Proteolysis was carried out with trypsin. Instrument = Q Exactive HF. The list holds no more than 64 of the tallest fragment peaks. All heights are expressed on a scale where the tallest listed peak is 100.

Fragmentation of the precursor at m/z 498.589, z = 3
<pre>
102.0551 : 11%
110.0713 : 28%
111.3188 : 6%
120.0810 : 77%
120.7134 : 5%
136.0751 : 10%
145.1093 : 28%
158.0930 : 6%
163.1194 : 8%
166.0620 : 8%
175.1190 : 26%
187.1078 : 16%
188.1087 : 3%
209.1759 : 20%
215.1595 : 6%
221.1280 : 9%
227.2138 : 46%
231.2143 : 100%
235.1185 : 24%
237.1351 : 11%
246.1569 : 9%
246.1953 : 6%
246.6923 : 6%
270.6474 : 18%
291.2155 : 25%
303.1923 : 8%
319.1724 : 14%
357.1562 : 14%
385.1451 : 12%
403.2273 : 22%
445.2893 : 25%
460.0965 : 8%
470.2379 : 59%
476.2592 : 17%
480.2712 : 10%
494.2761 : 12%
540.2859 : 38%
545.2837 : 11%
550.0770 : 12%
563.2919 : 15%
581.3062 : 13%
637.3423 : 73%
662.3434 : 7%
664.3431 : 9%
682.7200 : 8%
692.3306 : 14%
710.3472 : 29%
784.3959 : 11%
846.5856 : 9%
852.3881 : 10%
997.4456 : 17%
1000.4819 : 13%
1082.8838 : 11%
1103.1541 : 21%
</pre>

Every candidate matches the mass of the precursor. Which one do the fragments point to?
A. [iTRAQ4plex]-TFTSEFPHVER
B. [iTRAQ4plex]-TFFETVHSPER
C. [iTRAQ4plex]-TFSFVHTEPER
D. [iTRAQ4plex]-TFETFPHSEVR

A

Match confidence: 0.99
Assigned peaks:
  102.0551 imm E
  110.0713 imm H
  120.0810 imm F
  145.1093 whole tag
  158.0930 y1-NH3
  175.1190 y1
  235.1185 internal PH
  237.1351 internal HV
  246.1569 b1
  270.6474 y4^2+
  319.1724 y5^2+
  403.2273 y3
  476.2592 b3-H2O
  494.2761 b3
  540.2859 y4
  563.2919 b4-H2O
  581.3062 b4
  637.3423 y5
  692.3306 b5-H2O
  710.3472 b5
  784.3959 y6
  1000.4819 y8